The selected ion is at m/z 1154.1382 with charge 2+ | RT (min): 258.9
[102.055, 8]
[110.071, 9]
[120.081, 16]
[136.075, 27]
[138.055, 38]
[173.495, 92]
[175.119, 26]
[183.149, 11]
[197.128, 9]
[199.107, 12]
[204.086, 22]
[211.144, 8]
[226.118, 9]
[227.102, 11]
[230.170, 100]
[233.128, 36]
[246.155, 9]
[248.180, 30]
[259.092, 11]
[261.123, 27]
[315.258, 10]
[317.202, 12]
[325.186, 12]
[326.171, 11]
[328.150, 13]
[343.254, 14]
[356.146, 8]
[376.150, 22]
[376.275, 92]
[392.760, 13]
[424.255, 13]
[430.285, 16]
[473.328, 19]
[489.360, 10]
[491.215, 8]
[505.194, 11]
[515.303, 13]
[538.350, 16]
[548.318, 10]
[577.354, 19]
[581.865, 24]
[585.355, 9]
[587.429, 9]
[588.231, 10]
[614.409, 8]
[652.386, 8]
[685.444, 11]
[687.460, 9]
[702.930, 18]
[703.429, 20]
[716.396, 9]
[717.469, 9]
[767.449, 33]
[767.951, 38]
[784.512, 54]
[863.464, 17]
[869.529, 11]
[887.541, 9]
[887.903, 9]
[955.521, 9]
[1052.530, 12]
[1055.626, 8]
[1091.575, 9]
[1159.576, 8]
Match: [+229.1629]-LGNAMFIDEQLELLDK[+229.1629]
Confidence in the match: 90%
Modified residues: a TMT 6/10/11-plex tag on the N-terminus and a TMT 6/10/11-plex tag on K16
Monoisotopic mass: 2306.2598 Da
Error: +0.9 ppm
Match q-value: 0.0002
Residues whose order the peaks leave open: G2-A4, I7-D8, E9-E12, L13-D15
Peaks accounted for:
| m/z | ion |
|---|---|
| 102.06 | imm E |
| 120.08 | imm F |
| 230.17 | whole tag |
| 315.26 | a1 |
| 343.25 | b1 |
| 376.28 | y1 |
| 585.36 | b4 |
| 716.40 | b5 |
| 717.47 | y4 |
| 863.46 | b6 |
| 1091.58 | b8 |

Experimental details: Taxon: Sus scrofa domesticus. Sample details: strain: Large White; material: myocardial tissue. Protein digestion was performed with trypsin. Setup: Orbitrap Fusion, HCD.